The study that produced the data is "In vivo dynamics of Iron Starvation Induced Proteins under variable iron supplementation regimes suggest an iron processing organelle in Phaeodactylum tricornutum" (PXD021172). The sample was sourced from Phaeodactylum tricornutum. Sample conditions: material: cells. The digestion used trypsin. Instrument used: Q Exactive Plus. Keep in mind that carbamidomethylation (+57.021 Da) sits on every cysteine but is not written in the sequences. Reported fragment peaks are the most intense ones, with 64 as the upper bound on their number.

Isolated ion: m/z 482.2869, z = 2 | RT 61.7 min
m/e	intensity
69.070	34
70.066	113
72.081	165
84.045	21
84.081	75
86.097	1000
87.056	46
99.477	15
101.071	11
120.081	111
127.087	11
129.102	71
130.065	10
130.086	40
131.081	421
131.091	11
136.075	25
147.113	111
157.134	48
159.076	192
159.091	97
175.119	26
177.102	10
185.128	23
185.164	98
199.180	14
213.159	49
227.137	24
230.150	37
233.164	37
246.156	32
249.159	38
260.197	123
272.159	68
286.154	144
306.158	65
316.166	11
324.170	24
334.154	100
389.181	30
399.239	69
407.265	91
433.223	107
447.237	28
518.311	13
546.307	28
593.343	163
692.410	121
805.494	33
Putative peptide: SAIVWFIK, almost certain, 99%
PTMs: none
Theoretical neutral mass: 962.5589 Da
Mass error: +0.3 ppm
Bond coverage: 6 of 7
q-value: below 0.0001
Protein: Uncharacterized protein (PTTT1_LOCUS52500, A0A8J9SH58)
Location: 242-249
Neutral mass: 962.559 Da
Peak assignments: 72.081 (V immonium), 84.081 (K-NH3 immonium), 86.097 (L/I immonium), 120.081 (F immonium), 129.102 (y1-H2O), 130.086 (y1-NH3), 131.081 (a2), 131.091 (y1-NH3 iso1), 147.113 (y1), 157.134 (int AI-CO), 159.076 (b2), 159.091 (W immonium), 185.128 (int AI), 185.164 (int IV-CO), 213.159 (int IV), 260.197 (y2), 272.159 (b3), 286.154 (int VW), 306.158 (int WF-CO), 334.154 (int WF), 399.239 (int IVW), 407.265 (y3), 433.223 (int VWF), 447.237 (int WFI), 546.307 (int IVWF), 593.343 (y4), 692.410 (y5), 805.494 (y6)